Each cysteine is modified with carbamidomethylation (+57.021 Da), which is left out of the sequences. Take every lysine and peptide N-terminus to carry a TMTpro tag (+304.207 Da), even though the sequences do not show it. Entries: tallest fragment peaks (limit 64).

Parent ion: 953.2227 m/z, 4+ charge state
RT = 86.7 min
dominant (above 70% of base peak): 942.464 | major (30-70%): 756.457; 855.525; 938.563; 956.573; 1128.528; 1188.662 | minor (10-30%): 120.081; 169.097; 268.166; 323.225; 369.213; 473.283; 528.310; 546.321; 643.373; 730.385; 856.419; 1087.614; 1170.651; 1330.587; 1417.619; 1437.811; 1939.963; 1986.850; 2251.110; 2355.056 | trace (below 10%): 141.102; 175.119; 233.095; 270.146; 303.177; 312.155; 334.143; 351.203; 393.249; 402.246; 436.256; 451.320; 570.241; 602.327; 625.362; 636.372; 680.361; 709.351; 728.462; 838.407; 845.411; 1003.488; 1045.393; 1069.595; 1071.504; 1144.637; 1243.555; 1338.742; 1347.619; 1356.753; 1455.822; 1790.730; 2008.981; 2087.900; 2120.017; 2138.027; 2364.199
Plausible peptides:
  GPSPLVTMTPAVPAVTPVDEESSDGEPDQEAVQR [99%]
Calculated monoisotopic mass: 3808.8638 Da
Explained intensity: 81%
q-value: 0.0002
From protein: Serine/threonine-protein kinase SIK3 (Sik3, M0RD40)
Location: 570-603
Species: Rattus norvegicus
Measured neutral mass: 3808.862 Da
Order taken from the database: G1-S3, P10-A11, P13-V15, P17-V18, D19-E21
Ion assignments: y8 942.464, b5 756.457, b6 855.525, b7-H2O 938.563, b7 956.573, b9 1188.662, y10 1128.528, PA internal 169.097, b3 546.321, PAV internal 268.166, y6 730.385, y18 1986.850, TPAV internal 369.213, b12-H2O 1437.811, b8 1087.614, y13 1417.619, b3-H2O 528.310, b4 643.373, y12 1330.587, y4 473.283, b9-H2O 1170.651, y22 2355.056, PA-CO internal 141.102, y2 303.177, y1 175.119, y11 1243.555, TPA internal 270.146, b4-H2O 625.362, b12 1455.822, b8-H2O 1069.595, y5 602.327, PVD internal 312.155, TM internal 233.095, b11 1356.753, y3 402.246, b11-H2O 1338.742, y7 845.411, TMT internal 334.143, PAVPA internal 436.256, PVDEE internal 570.241, y9 1071.504, y19 2087.900, a5 728.462, y16 1790.730

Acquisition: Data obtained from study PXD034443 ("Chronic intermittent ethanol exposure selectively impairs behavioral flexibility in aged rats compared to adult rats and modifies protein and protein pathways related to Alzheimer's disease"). Sample origin: Rattus norvegicus. Sample details: material: hippocampus; time: aged (70 weeks old at start); tmt mix: ethanol gavage and water gavage rats; fraction: 20. Digestion protease: trypsin. Tandem mass spectra were obtained on Q Exactive HF.